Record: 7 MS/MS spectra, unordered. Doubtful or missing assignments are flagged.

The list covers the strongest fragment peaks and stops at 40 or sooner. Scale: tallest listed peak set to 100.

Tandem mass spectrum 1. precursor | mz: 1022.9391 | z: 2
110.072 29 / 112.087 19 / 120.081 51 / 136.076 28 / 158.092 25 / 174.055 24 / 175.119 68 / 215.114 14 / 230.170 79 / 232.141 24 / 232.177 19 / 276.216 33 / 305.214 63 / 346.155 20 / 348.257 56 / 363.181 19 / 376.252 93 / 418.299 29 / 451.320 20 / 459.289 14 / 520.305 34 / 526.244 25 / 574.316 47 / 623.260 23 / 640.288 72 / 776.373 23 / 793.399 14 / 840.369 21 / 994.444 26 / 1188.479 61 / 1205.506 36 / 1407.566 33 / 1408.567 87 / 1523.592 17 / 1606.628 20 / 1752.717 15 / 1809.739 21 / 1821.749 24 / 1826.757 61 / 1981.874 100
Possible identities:
* (tmtpro)-AM(ox)DSDW(diox)FAENYMGR (80%)
What each peak is: 112.087 [immonium R-NH3] | 120.081 [immonium F] | 136.076 [immonium Y] | 158.092 [y1-NH3] | 175.119 [y1] | 215.114 [y2-NH3] | 232.141 [y2] | 305.214 [tag ion] | 346.155 [y3-NH3] | 348.257 [a1] | 363.181 [y3] | 376.252 [b1] | 459.289 [b2-CH4SO] | 526.244 [y4] | 574.316 [b3-CH4SO] | 623.260 [y5-NH3] | 640.288 [y5] | 776.373 [b5-CH4SO] | 840.369 [b5] | 994.444 [b6-CH4SO] | 1188.479 [y9-NH3] | 1205.506 [b7] | 1407.566 [y11]

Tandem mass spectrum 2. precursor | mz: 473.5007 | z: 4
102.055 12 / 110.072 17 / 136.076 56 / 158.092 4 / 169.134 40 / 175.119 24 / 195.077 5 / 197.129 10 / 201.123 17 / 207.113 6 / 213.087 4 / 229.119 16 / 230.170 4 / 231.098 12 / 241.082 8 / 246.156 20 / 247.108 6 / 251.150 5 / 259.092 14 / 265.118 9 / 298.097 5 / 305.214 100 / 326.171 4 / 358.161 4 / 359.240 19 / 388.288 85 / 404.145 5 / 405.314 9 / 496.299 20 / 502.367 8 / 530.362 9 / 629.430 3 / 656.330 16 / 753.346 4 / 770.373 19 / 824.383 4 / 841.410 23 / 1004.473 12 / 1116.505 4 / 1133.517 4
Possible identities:
* (tmtpro)-KPVEEYANC(cam)HLAR (65%)
* K(tmtpro)PVEEYANC(cam)HLAR (30%)
These differ only in where the modification sits.
From protein: Serotransferrin (TF, P02787) | Organism: Homo sapiens
What each peak is under the best match: 102.055 [immonium E] | 110.072 [immonium H] | 136.076 [immonium Y] | 158.092 [y1-NH3] | 169.134 [int PV-CO] | 175.119 [y1] | 197.129 [int PV] | 201.123 [int VE-CO] | 229.119 [int VE] | 231.098 [int EE-CO] | 241.082 [int EE-H2O] | 246.156 [y2] | 251.150 [int HL] | 259.092 [int EE] | 298.097 [int C(cam)H] | 305.214 [tag ion] | 326.171 [int PVE] | 358.161 [int VEE] | 359.240 [y3] | 405.314 [a1] | 496.299 [y4] | 502.367 [a2] | 530.362 [b2] | 629.430 [b3] | 656.330 [y5] | 753.346 [y6-NH3] | 770.373 [y6] | 824.383 [y7-NH3] | 841.410 [y7] | 1004.473 [y8] | 1133.517 [y9]

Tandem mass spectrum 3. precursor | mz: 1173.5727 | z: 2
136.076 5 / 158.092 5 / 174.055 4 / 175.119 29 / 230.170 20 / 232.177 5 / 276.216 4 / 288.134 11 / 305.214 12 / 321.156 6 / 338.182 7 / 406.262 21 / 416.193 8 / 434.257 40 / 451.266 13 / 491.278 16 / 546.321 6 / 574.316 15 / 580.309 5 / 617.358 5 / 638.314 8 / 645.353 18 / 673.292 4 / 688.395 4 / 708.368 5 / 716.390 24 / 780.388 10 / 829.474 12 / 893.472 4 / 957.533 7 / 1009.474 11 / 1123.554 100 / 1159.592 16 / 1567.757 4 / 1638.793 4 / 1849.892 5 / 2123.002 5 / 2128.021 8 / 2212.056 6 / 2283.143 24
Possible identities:
* (tmtpro)-EGM(ox)AALQSDPW(kyn)QQELYR (85%)
Mods: a TMTpro tag on the N-terminus, oxidation on M3 and oxidation to kynurenine on W11 | Error: +1.1 ppm | Matched intensity: 80% | From protein: Very long-chain specific acyl-CoA dehydrogenase, mitochondrial (ACADVL, P49748) | Organism: Homo sapiens | Residues whose order the peaks leave open: Q7-D9, P10-Q12
What each peak is: 136.076 [immonium Y] | 158.092 [y1-NH3] | 175.119 [y1] | 288.134 [int PW(kyn)] | 305.214 [tag ion] | 321.156 [y2-NH3] | 338.182 [y2] | 406.262 [a1] | 416.193 [int PW(kyn)Q] | 434.257 [b1] | 451.266 [y3] | 491.278 [b2] | 574.316 [b3-CH4SO] | 580.309 [y4] | 638.314 [b3] | 645.353 [b4-CH4SO] | 673.292 [int PW(kyn)QQE] | 708.368 [y5] | 716.390 [b5-CH4SO] | 780.388 [b5] | 829.474 [b6-CH4SO] | 893.472 [b6] | 957.533 [b7-CH4SO] | 1009.474 [y7-NH3] | 1123.554 [y8] | 1159.592 [b9-CH4SO]

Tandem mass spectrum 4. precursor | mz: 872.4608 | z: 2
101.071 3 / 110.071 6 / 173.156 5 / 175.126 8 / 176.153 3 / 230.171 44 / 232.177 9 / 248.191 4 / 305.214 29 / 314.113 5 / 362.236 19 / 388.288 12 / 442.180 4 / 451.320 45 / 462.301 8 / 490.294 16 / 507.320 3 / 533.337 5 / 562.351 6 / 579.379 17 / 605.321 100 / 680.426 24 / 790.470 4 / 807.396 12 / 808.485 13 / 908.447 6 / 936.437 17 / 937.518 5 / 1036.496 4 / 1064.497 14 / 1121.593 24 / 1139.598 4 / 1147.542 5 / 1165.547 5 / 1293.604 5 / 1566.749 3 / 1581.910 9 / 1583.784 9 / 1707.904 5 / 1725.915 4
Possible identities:
* (tmtpro)-GQDW(ox)EQTQK(tmtpro) (90%)
Mods: a TMTpro tag on the N-terminus, oxidation on W4 and a TMTpro tag on K9 | Error: -0.8 ppm | Matched intensity: 73% | From protein: Deaminated glutathione amidase (NIT1, Q86X76) | Organism: Homo sapiens | Residues whose order the peaks leave open: none
What each peak is: 101.071 [immonium Q] | 305.214 [tag ion] | 362.236 [b1] | 451.320 [y1] | 462.301 [a2] | 490.294 [b2] | 562.351 [y2-NH3] | 579.379 [y2] | 605.321 [b3] | 680.426 [y3] | 790.470 [y4-H2O] | 807.396 [b4] | 808.485 [y4] | 908.447 [a5] | 936.437 [b5] | 1036.496 [a6] | 1064.497 [b6] | 1121.593 [y6-H2O] | 1139.598 [y6] | 1147.542 [b7-H2O] | 1165.547 [b7] | 1293.604 [b8]

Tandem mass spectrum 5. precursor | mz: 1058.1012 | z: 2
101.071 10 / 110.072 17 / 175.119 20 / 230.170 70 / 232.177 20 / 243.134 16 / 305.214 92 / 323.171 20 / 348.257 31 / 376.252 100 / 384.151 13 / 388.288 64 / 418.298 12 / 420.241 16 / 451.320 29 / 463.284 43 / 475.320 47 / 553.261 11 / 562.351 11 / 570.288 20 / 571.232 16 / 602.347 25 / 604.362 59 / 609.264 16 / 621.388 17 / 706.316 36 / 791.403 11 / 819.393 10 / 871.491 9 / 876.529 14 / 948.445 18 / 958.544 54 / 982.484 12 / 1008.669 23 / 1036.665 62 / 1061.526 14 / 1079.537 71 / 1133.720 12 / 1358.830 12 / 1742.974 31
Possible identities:
* (tmtpro)-AVEK(tmtpro)PPQTEH(ox)IEL (65%)
What each peak is: 101.071 [immonium Q] | 110.072 [immonium H] | 243.134 [y2-H2O] | 305.214 [tag ion] | 323.171 [int PPQ] | 348.257 [a1] | 376.252 [b1] | 384.151 [int TEH(ox)] | 475.320 [b2] | 553.261 [int PPQTE] | 604.362 [b3] | 609.264 [int PQTEH(ox)] | 706.316 [int PPQTEH(ox)] | 871.491 [b10^2+] | 982.484 [y8] | 1008.669 [a4] | 1036.665 [b4] | 1061.526 [y9-H2O] | 1079.537 [y9] | 1133.720 [b5] | 1358.830 [b7]

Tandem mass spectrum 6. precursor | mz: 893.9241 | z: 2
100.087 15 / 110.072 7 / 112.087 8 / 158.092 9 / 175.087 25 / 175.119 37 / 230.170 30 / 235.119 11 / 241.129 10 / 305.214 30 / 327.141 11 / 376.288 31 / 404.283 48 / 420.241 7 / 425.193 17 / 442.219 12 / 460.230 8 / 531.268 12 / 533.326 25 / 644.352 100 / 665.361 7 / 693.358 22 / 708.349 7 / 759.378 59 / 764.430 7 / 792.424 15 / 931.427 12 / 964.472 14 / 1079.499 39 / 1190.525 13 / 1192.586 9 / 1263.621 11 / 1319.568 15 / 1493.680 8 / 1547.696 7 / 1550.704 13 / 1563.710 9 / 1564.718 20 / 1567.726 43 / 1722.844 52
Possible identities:
* (tmtpro)-VEC(cam)VGDDIAW(diox)MR (70%)
* (tmtpro)-VEC(cam)VGDDIAWM(diox)R (15%)
These differ only in where the modification sits.
From protein: Phosphoenolpyruvate carboxykinase [GTP], mitochondrial (PCK2, Q16822) | Organism: Homo sapiens
What each peak is under the best match: 112.087 [immonium R-NH3] | 158.092 [y1-NH3] | 175.119 [y1] | 305.214 [tag ion] | 376.288 [a1] | 404.283 [b1] | 533.326 [b2] | 665.361 [a3] | 693.358 [b3] | 708.349 [y5] | 764.430 [a4] | 792.424 [b4] | 964.472 [b6] | 1079.499 [b7] | 1192.586 [b8] | 1263.621 [b9]

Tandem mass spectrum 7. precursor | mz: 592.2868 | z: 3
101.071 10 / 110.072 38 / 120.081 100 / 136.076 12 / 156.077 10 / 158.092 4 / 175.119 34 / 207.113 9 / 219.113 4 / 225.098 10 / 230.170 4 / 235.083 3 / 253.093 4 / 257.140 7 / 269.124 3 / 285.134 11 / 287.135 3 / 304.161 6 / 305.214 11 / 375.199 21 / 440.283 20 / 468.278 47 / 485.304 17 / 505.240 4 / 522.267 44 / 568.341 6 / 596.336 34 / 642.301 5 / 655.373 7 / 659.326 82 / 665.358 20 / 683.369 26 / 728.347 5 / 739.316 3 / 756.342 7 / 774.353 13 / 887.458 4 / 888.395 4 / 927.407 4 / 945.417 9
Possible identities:
* (tmtpro)-YQSFGNN(deam)HFAER (90%)
* (tmtpro)-YQSFGN(deam)NHFAER (5%)
These differ only in where the modification sits.
Mods: a TMTpro tag on the N-terminus and deamidation on N7 | Error: -0.5 ppm | Matched intensity: 92% | From protein: UDP-glucuronosyltransferase 1A6 (UGT1A6, P19224) | Organism: Homo sapiens | Residues whose order the peaks leave open: none
What each peak is under the best match: 101.071 [immonium Q] | 110.072 [immonium H] | 120.081 [immonium F] | 136.076 [immonium Y] | 158.092 [y1-NH3] | 175.119 [y1] | 219.113 [int FA] | 225.098 [int N(deam)H-CO] | 253.093 [int N(deam)H] | 257.140 [int HF-CO] | 285.134 [int HF] | 287.135 [y2-NH3] | 304.161 [y2] | 305.214 [tag ion] | 375.199 [y3] | 440.283 [a1] | 468.278 [b1] | 505.240 [y4-NH3] | 522.267 [y4] | 568.341 [a2] | 596.336 [b2] | 642.301 [y5-NH3] | 655.373 [a3] | 659.326 [y5] | 665.358 [b3-H2O] | 683.369 [b3] | 756.342 [y6-H2O] | 774.353 [y6] | 887.458 [b5] | 888.395 [y7] | 927.407 [y8-H2O] | 945.417 [y8]

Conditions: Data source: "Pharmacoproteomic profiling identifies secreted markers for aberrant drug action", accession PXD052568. Sample origin: Homo sapiens. The study profiled the effects of 46 drugs and 8 tool compounds with different levels of liver-injury concern on the secretome of HepaRG hepatocyte-like cells, using TMT-based proteomics. Intracellular thermal proteome profiling was used to link dysregulated mechanisms to extracellular markers. Digestion was done with trypsin.